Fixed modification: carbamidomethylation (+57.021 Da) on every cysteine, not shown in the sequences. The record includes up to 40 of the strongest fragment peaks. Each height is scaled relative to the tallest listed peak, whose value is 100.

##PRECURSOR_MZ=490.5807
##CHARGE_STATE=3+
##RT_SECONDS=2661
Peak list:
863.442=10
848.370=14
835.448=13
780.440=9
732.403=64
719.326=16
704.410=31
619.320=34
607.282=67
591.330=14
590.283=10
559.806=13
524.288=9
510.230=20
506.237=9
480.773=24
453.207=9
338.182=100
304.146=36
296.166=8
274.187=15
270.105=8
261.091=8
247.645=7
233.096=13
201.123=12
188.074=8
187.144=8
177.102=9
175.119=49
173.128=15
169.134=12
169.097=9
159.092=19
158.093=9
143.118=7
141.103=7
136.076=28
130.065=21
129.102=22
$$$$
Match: GRQ[Deamidated]YLLMPGDYR
Reliability: 95%
Other contenders: none in contention
Theoretical neutral mass: 1468.7133 Da
Explained intensity: 60%
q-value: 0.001
Organism: Homo sapiens
Ion assignments: 175.119: y1+, 338.182: y2+, 453.207: y3+, 510.230: y4+, 607.282: y5+, 304.146: y5++, 506.237: b4+, 619.320: b5+, 732.403: b6+, 863.442: b7+, 158.093: y1-NH3+, 704.410: a6+, 835.448: a7+, 136.076: immonium Y

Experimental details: Sample source (organism): Homo sapiens. The sample: material: lens fiber cells; extract: urea-insoluble fraction; lens region: inner nucleus. The peptides result from digestion with trypsin. Spectra were recorded on Q Exactive using HCD fragmentation.